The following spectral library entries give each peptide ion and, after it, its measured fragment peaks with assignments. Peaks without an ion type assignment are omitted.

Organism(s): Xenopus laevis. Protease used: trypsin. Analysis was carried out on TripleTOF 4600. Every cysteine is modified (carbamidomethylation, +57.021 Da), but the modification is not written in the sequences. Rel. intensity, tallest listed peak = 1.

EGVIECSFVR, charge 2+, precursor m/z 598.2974
243.1360 <0.06> (int(IE))
268.1341 <0.05> (b3-H2O)
274.1846 <0.04> (y2)
286.1363 <0.13> (b3)
381.2168 <0.04> (b4-H2O)
421.2566 <0.03> (y3)
505.2553 <0.03> (y8²⁺)
508.2955 <0.09> (y4)
510.2650 <0.05> (b5-H2O)
650.3204 <0.02> (y5-H2O)
651.3041 <0.02> (y5-NH3)
668.3289 <0.43> (y5)
797.3690 <1.00> (y6)
892.4314 <0.02> (y7-H2O)
910.4543 <0.04> (y7)
1066.5483 <0.03> (y9)
Posterior probability: 0.99

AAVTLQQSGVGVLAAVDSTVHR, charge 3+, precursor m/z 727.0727
242.1523 <0.24> (b3)
300.1635 <0.06> (y5²⁺)
312.1765 <0.16> (y2)
325.1877 <0.26> (b4-H2O)
343.1995 <0.19> (b4)
411.2473 <0.07> (y3)
438.2710 <0.23> (b5-H2O)
534.7948 <0.06> (y10²⁺)
584.3355 <0.08> (b6)
599.3310 <0.51> (y5)
694.3936 <0.07> (b7-H2O)
714.3665 <0.71> (y6)
813.4323 <0.52> (y7)
867.4551 <0.06> (y8-NH3)
884.4692 <0.77> (y8)
938.4783 <0.08> (b10-NH3)
955.5081 <1.00> (b10)
994.5589 <0.08> (b11-H2O)
1012.5511 <0.11> (b11)
1050.5913 <0.07> (y10-H2O)
1068.5928 <0.82> (y10)
1224.6797 <0.57> (y12)
1224.6906 <0.19> (b13)
1380.7634 <0.13> (y14)
1467.8060 <0.37> (y15)
1577.8577 <0.27> (y16-H2O)
1595.8713 <0.32> (y16)
1705.9333 <0.56> (y17-H2O)
1723.9434 <0.32> (y17)
1837.0433 <0.25> (y18)
1938.0773 <0.44> (y19)
Posterior probability: 0.99

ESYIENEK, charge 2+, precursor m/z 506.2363
276.1512 <0.17> (y2)
390.1997 <0.42> (y3)
501.2322 <0.61> (y4-H2O)
519.2433 <1.00> (y4)
632.3336 <0.98> (y5)
864.4117 <0.06> (y7-H2O)
Posterior probability: 0.99

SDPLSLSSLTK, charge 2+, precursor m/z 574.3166
300.1199 <0.15> (b3)
464.2747 <0.12> (y9-H2O²⁺)
535.3063 <0.39> (y5)
648.3984 <0.30> (y6)
735.4286 <1.00> (y7)
848.5255 <0.52> (y8)
928.5499 <0.18> (y9-NH3)
945.5743 <0.89> (y9)
Posterior probability: 0.99